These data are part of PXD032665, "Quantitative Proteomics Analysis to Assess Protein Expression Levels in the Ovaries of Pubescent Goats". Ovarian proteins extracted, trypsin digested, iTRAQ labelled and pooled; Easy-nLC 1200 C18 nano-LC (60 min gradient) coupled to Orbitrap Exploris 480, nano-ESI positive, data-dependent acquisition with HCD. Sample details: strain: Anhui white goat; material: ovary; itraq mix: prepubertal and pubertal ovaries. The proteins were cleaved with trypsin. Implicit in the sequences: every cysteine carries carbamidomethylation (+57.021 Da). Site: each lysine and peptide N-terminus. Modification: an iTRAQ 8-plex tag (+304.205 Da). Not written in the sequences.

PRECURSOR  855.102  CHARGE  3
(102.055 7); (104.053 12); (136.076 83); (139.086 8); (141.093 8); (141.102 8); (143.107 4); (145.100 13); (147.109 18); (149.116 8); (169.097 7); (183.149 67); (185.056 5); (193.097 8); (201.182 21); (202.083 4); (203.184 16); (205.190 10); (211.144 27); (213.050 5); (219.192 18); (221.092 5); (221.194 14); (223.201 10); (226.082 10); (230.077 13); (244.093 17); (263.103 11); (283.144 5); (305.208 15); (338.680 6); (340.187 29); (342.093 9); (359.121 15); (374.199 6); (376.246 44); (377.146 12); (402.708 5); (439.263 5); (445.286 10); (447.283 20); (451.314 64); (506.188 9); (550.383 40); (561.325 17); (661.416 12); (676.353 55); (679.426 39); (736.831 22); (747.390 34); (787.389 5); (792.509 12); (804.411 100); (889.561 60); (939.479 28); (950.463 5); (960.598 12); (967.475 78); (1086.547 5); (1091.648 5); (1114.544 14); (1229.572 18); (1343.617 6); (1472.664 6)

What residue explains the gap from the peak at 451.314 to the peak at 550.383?
The observed gap, 99.069, agrees with the residue mass of valine (V), 99.068.

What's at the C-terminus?
The residue is lysine (K).

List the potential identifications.
AANDAGYFDNEMAPIEVK (secure)

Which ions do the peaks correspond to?
imm(E) 102.06, imm(M) 104.05, imm(Y) 136.08, internal AP-CO 141.10, internal AP 169.10, internal PI-CO 183.15, internal GY-CO 193.10, internal ND-CO 202.08, internal PI 211.14, internal GY 221.09, internal NE-H2O 226.08, internal ND 230.08, internal NE 244.09, internal FD 263.10, internal PIE 340.19, internal DNE 359.12, b1 376.25, internal FDN 377.15, y5²⁺ 445.29, b2 447.28, y1 451.31, internal FDNE 506.19, y2 550.38, b3 561.33, y3-H2O 661.42, b4 676.35, y3 679.43, b5 747.39, b6-NH3 787.39, y4 792.51, b6 804.41, y5 889.56, a7 939.48, y6 960.60, b7 967.48, a8 1086.55, y7 1091.65, b8 1114.54, b9 1229.57, b10 1343.62, b11 1472.66

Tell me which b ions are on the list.
b1, b2, b3, b4, b5, b6, b7, b8, b9, b10 and b11.